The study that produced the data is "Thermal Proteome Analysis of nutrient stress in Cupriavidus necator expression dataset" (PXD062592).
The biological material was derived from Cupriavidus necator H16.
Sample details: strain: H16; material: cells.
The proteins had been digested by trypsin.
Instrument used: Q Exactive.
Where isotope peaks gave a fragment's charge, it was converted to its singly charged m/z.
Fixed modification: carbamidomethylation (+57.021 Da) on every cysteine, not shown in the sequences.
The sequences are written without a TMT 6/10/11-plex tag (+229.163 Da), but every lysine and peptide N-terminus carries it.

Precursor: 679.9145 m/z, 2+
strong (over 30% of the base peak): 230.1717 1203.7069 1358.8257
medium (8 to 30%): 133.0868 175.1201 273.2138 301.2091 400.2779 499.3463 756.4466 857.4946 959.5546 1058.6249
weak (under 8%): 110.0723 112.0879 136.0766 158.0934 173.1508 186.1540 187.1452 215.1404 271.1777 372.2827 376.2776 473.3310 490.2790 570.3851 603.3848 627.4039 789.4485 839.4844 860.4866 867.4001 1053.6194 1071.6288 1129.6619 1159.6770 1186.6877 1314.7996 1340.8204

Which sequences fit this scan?
- AVVAGETLTLR (0.99)

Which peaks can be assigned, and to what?
ion	m/z
imm R-NH3	112.0879
y1-NH3	158.0934
y1	175.1201
int TL-CO	187.1452
int TL	215.1404
whole tag	230.1717
y2-NH3	271.1777
a1	273.2138
b1	301.2091
a2	372.2827
b2	400.2779
b3	499.3463
b4	570.3851
y5	603.3848
b5	627.4039
b6	756.4466
y7	789.4485
b7-H2O	839.4844
b7	857.4946
y8	860.4866
y9	959.5546
b9-H2O	1053.6194
y10	1058.6249
b9	1071.6288
precursor	1358.8257

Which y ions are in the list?
y1, y5, y7, y8, y9 and y10.

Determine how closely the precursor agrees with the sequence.
The m/z calculates to 679.9139, so the error is +0.9 ppm.